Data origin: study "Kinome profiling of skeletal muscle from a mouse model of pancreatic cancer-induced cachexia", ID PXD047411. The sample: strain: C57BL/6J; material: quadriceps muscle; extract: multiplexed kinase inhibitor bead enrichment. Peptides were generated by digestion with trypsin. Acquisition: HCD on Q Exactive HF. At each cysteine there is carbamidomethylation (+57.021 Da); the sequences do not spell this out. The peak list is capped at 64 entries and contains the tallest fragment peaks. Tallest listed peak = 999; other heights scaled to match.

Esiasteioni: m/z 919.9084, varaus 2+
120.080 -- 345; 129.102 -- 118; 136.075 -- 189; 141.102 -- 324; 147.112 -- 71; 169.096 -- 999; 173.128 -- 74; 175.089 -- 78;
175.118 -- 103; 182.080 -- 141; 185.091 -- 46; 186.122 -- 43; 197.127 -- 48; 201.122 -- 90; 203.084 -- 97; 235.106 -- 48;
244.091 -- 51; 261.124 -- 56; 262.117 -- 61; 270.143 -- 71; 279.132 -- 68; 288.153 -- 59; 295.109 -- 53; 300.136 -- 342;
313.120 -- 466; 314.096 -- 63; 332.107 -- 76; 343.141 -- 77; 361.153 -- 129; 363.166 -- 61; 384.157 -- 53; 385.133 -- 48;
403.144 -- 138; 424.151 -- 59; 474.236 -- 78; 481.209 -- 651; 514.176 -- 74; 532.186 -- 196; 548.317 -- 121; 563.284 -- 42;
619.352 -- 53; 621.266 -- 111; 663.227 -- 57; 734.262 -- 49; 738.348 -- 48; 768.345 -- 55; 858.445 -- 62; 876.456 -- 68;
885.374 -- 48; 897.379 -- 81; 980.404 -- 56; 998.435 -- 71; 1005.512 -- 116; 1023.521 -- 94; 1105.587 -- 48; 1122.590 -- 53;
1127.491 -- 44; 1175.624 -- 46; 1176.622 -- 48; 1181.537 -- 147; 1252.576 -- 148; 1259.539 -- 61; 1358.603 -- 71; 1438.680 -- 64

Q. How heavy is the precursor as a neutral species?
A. 1837.802 Da, which is the difference m/z − 1.00728 multiplied by 2.

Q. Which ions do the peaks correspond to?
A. 182.080 y(1) +Y, 313.120 y(2) +M, 384.157 y(3) +A, 481.209 y(4) +P, 361.153 b(3) +MTQ, 474.236 b(4) +I, 621.266 b(5) +M[Oxidation], 768.345 b(6) +F, 897.379 b(7) +E, 998.435 b(8) +T, 1259.539 b(10) +FN, 1358.603 b(11) +V, 295.109 y(2)-H2O, 343.141 b(3)-H2O, 1127.491 b(9)-H2O, 300.136 int. PAM, 363.166 int. TFN, 424.151 int. M[Oxidation]FE, 120.080 imm F, 136.075 imm Y

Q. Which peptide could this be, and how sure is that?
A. MTQIM[Oxidation]FETFNVPAMY - 0.99